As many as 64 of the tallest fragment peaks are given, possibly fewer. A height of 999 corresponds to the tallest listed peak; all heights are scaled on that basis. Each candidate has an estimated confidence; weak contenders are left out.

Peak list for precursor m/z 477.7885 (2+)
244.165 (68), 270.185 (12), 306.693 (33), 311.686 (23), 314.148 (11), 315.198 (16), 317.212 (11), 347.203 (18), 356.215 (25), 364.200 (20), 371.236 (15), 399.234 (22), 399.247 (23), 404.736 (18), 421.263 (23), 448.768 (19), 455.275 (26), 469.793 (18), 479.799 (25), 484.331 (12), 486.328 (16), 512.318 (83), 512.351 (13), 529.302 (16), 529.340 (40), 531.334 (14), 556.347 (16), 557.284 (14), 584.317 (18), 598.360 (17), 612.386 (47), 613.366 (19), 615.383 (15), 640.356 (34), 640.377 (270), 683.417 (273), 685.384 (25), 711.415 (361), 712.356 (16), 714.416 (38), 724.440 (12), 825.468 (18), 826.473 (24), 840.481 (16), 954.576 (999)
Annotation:
* 244.165 = y2
* 315.198 = y3
* 556.347 = y5
* 685.384 = y6
* 399.234 = b3
* 512.318 = b4
* 640.377 = b5
* 711.415 = b6
* 356.215 = b6++
* 404.736 = b7++
* 311.686 = b5-H2O++
* 347.203 = b6-H2O++
* 371.236 = a3
* 612.386 = a5
* 683.417 = a6
* 954.576 = prec
Proposed sequence: LRELQAPK
Confidence in the match: 99%
Formula: C42H75N13O12
Mass error: -3.5 ppm
Cleavages seen: 6 of 7
Order taken from the database: L1-R2

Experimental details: Source species: Caulobacter vibrioides NA1000. The peptides result from digestion with trypsin. The instrument used was timsTOF Pro.